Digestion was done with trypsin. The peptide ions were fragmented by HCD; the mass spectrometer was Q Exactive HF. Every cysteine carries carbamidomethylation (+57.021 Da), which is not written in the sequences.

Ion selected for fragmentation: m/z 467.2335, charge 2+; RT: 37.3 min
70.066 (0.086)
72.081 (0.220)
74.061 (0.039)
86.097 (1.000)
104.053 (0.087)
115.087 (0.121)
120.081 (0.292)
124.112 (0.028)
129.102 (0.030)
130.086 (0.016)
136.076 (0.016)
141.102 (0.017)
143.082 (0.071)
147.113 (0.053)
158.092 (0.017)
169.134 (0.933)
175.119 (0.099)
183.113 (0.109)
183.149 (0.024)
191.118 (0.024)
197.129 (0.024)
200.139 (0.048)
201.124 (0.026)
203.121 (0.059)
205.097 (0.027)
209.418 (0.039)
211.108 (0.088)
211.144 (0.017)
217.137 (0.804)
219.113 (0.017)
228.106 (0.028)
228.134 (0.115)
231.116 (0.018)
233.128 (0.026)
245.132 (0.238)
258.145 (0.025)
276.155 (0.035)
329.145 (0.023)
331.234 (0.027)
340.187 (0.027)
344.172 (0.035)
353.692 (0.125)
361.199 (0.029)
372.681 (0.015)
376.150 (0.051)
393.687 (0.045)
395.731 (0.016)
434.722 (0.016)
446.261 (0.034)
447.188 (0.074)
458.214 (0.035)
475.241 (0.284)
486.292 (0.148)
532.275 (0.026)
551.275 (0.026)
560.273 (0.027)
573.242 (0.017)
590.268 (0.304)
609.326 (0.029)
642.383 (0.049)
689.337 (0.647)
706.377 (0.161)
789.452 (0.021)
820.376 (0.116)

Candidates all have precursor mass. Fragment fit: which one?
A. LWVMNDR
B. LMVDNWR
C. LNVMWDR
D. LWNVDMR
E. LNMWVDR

LMVDNWR, option B. Matched b and y fragment ions: 2 for A, 7 for B, 3 for C, 2 for D and 3 for E.

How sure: firm
Matched peaks: 72.081 is Imm-V, 86.097 is Imm-L/I, 104.053 is Imm-M, 158.092 is y1-NH3, 175.119 is y1, 203.121 is int MV-CO, 217.137 is a2, 231.116 is int MV, 245.132 is b2, 329.145 is int VDN, 344.172 is y2-NH3, 361.199 is y2, 458.214 is y3-NH3, 475.241 is y3, 573.242 is y4-NH3, 590.268 is y4, 689.337 is y5, 820.376 is y6